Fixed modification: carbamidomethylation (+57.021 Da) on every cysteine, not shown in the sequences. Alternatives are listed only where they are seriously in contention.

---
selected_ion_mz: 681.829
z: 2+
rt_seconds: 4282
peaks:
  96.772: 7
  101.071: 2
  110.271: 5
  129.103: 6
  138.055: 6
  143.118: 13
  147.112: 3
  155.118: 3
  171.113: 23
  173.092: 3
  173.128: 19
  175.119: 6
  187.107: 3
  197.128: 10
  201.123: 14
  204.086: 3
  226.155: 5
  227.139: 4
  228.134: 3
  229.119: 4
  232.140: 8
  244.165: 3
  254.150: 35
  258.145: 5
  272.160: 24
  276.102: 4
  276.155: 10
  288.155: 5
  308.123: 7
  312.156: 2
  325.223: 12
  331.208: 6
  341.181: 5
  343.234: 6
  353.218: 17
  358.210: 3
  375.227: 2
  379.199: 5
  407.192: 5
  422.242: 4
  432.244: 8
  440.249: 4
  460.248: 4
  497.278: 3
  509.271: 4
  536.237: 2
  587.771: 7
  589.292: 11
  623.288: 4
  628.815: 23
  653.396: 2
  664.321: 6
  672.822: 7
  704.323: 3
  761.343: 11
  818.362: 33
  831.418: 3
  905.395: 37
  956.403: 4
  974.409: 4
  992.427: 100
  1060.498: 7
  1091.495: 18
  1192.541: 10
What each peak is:
175.12  y1+ +R
232.14  y2+ +G
331.21  y3+ +V
460.25  y4+ +E
589.29  y5+ +E
704.32  y6+ +D
761.34  y7+ +G
818.36  y8+ +G
905.40  y9+ +S
992.43  y10+ +S
1091.50  y11+ +V
1192.54  y12+ +T
171.11  b2+ +VA
272.16  b3+ +T
974.41  y10-H2O+
587.77  y12-H2O++
623.29  y13-H2O++
254.15  b3-H2O+
353.22  b4-H2O+
440.25  b5-H2O+
143.12  a2+
244.17  a3+
672.82  prec-H2O++
173.09  int AT
173.13  int TV-CO
187.11  int VS
201.12  int TV
229.12  int EV
288.16  int TVS
Shortlist:
* VATVSSGGDEEVGR [99%]
Elemental formula: C54H91N17O24
Calculated monoisotopic mass: 1361.6423 Da
Matched intensity: 70%
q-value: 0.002
Measured neutral mass: 1361.643 Da
Stretches of unproven order: V1-A2

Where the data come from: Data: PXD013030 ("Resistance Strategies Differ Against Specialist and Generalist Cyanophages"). Experimental condition: organism: Synechococcus; treatment: cyanophage infection. Digested with trypsin. Fragment spectra were generated by HCD and measured on Q Exactive.